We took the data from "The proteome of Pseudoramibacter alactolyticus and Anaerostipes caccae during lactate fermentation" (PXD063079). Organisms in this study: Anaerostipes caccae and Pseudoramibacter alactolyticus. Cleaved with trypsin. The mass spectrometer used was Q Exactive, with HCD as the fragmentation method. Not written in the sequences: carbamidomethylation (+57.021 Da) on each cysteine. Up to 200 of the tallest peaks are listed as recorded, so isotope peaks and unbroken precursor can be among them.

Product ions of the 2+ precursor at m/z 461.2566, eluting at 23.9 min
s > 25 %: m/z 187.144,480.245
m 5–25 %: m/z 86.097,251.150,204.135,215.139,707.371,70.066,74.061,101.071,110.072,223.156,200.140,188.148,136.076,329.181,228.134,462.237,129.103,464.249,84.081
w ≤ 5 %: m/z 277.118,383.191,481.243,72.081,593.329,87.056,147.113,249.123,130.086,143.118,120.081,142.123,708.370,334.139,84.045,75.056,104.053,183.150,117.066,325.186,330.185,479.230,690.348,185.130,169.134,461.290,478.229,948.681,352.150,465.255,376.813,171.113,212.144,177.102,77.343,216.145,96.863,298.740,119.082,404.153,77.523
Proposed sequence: TINLP(ox)YGK (prob. 50%)
Precursor neutral mass: 920.499 Da
Peak assignments: 70.066 (imm P) | 74.061 (a1) | 84.081 (imm K-NH3) | 86.097 (imm L/I) | 87.056 (imm N) | 129.103 (y1-H2O) | 130.086 (y1-NH3) | 136.076 (imm Y) | 147.113 (y1) | 187.144 (a2) | 188.148 (a2 13C) | 200.140 (internal IN-CO) | 204.135 (y2) | 215.139 (b2) | 216.145 (b2 13C) | 228.134 (internal IN) | 249.123 (internal P(ox)Y-CO) | 277.118 (internal P(ox)Y) | 329.181 (b3) | 330.185 (b3 13C) | 334.139 (internal P(ox)YG) | 462.237 (y4-H2O) | 480.245 (y4) | 593.329 (y5) | 690.348 (y6-NH3) | 707.371 (y6) | 708.370 (y6 13C)